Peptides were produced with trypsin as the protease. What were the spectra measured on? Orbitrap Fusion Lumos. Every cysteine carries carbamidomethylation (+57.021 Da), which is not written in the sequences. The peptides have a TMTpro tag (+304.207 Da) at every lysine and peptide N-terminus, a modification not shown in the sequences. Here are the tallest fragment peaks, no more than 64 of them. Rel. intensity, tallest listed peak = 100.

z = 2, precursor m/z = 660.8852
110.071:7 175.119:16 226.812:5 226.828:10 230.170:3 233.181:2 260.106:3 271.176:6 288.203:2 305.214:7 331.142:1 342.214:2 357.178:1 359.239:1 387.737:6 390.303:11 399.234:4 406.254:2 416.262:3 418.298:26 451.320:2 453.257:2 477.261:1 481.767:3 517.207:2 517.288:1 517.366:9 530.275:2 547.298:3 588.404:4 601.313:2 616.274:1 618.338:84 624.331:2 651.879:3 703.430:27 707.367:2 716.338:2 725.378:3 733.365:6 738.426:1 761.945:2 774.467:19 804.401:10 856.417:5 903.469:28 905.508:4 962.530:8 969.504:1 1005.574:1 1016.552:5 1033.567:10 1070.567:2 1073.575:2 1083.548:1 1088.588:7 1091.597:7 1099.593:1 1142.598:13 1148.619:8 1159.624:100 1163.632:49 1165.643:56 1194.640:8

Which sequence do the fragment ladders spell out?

Precursor m/z 660.8852, charge 2+, neutral mass 1319.756 Da.

y-ion ladder, read starting at the C-terminus, from H2O plus a proton (19.018):
y1 175.119: +156.101 = R
y2 288.203: +113.084 = L/I
y3 359.239: +71.036 = A
y4 416.262: +57.023 = G
y5 547.298: +131.036 = M
y6 618.338: +71.040 = A
y7 733.365: +115.027 = D
y8 804.401: +71.036 = A
y9 903.469: +99.068 = V
Interval from the last y ion to the full peptide (MH+): 417.29 = L/I with the terminal +304.21

Beginning at a proton (1.007), read the b ions from the N-terminus:
b1 418.298: +417.291 = L/I with the terminal +304.21
b2 517.366: +99.068 = V
b3 588.404: +71.038 = A
b4 703.430: +115.026 = D
b5 774.467: +71.037 = A
b6 905.508: +131.041 = M
b7 962.530: +57.022 = G
b8 1033.567: +71.037 = A
(MH+ - H2O) less the final b ion: 269.19 = a gap (could be L/I + R, in either order)

The peptide comes out as IVADAMGALR, calculated mass 1319.756 Da. Telling L from I takes more than these masses.

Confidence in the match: 0.99
Assignments:
ion	m/z
y(1)+	175.12
y(2)+	288.20
y(3)+	359.24
y(4)+	416.26
y(5)+	547.30
y(6)+	618.34
y(7)+	733.37
y(8)+	804.40
y(9)+	903.47
b(1)+	418.30
b(2)+	517.37
b(3)+	588.40
b(4)+	703.43
b(5)+	774.47
b(6)+	905.51
b(7)+	962.53
b(8)+	1033.57
y(2)-NH3+	271.18
y(3)-NH3+	342.21
y(4)-NH3+	399.23
y(5)-NH3+	530.28
y(6)-NH3+	601.31
y(7)-NH3+	716.34
a(1)+	390.30
a(8)+	1005.57
parent-H2O++	651.88
int. AMG	260.11
int. AMGA	331.14
int. VADA	357.18
cleaved tag	305.21